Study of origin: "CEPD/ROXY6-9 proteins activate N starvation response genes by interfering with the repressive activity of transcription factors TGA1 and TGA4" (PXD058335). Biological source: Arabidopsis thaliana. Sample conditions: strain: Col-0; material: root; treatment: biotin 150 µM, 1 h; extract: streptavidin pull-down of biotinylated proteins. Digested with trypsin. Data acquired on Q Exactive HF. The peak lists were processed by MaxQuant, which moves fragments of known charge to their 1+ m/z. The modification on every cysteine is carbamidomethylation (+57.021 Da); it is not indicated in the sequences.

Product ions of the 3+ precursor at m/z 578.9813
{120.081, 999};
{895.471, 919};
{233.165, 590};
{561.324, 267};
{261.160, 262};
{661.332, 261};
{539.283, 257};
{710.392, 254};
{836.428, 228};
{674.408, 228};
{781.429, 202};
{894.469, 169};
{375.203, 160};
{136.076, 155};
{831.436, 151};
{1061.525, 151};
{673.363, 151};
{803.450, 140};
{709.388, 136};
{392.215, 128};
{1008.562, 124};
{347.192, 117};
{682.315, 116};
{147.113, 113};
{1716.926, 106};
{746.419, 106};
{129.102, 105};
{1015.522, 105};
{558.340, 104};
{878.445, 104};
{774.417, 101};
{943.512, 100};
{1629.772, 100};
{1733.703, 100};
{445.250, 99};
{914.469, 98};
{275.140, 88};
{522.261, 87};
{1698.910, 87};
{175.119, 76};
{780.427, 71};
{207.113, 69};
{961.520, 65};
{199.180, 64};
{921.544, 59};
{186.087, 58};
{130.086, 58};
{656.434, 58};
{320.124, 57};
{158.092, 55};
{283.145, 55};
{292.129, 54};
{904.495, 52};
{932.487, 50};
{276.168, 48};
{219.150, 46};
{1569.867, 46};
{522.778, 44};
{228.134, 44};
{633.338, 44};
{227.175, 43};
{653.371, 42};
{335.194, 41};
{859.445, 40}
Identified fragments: 120.081 Imm-F; 561.324 y5; 661.332 b5; 674.408 y6; 831.436 b7; 1061.525 b9; 803.450 y7; 347.192 y3; 147.113 y1; 746.419 a6; 129.102 y1-H2O; 774.417 b6; 943.512 y9-H2O; 914.469 b8-H2O; 522.261 b9-H2O++; 961.520 y9; 130.086 y1-NH3; 904.495 y8; 932.487 b8; 219.150 a2; 633.338 a5
Peptide: FVREELGTELLTGE(me)K - fairly confident, 90%
Modifications: methylation on E14
Chemical formula: C77H127N19O26
Theoretical neutral mass: 1733.9200 Da
Error: +1.2 ppm
Backbone bonds with an ion: 8 of 14
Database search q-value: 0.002
Precursor neutral mass: 1733.922 Da
Order not shown by the fragments: F1-E5, L11-T12, G13-E14